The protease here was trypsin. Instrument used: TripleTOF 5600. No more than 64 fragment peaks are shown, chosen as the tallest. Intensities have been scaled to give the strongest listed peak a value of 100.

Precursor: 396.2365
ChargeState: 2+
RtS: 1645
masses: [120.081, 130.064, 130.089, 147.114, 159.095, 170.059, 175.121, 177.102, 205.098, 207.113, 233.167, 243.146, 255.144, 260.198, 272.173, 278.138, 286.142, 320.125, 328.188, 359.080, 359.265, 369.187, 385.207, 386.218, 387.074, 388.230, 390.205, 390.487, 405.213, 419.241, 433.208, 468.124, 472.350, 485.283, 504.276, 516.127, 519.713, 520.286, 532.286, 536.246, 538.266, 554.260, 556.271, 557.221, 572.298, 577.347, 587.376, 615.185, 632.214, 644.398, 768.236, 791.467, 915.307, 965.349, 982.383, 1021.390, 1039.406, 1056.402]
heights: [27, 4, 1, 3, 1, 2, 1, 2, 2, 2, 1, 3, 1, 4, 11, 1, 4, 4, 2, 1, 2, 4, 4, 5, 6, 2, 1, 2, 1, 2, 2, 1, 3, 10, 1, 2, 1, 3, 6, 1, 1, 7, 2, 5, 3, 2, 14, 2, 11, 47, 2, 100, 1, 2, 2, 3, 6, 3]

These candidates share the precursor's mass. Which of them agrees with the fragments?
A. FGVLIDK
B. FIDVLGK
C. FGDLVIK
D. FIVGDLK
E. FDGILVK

Pick C, FGDLVIK. The counts of b and y ions that match are 4 for A, 2 for B, 10 for C, 4 for D and 6 for E.

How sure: 0.99
Peak assignments: {"precursor": 791.467, "y6": 644.398, "imm(F)": 120.081, "y5": 587.376, "b5": 532.286, "y2": 260.198, "b3": 320.125, "internal-GDL": 286.142, "internal-GDLV": 385.207, "y4": 472.350, "y1": 147.114, "y3": 359.265, "b2": 205.098, "internal-DLV": 328.188, "b4": 433.208, "a2": 177.102, "a4": 405.213, "a5": 504.276, "y1-NH3": 130.089}